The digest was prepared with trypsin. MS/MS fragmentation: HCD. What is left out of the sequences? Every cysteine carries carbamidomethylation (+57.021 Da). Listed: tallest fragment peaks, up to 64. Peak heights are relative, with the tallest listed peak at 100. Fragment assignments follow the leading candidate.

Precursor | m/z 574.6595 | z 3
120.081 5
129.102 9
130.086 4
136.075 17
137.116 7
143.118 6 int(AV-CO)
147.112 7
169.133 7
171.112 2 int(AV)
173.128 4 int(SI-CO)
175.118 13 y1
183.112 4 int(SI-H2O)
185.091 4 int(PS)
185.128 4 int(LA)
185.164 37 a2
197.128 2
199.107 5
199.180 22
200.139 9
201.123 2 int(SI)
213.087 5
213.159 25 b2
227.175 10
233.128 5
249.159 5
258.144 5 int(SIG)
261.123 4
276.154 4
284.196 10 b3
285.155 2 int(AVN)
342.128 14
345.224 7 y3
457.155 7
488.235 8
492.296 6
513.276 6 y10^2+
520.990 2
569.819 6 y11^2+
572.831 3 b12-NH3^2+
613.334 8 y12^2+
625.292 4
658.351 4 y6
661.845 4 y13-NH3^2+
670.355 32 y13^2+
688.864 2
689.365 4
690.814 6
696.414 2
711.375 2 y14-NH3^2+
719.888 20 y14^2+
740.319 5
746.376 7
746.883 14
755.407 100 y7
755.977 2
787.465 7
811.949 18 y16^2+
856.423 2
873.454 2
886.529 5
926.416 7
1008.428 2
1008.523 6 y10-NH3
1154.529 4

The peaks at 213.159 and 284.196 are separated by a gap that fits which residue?
Gap 71.037: alanine (A), residue mass 71.037.

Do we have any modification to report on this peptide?
Nope.

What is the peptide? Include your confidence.
VLAVNSIGRGPPSEAVR
ID confidence: almost certain, 99%
Other contenders: -

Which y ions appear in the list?
y1, y3, y6, y7, y10, y11, y12, y13, y14 and y16.

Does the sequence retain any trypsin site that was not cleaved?
Missed cleavages: 1; C-terminal to R9.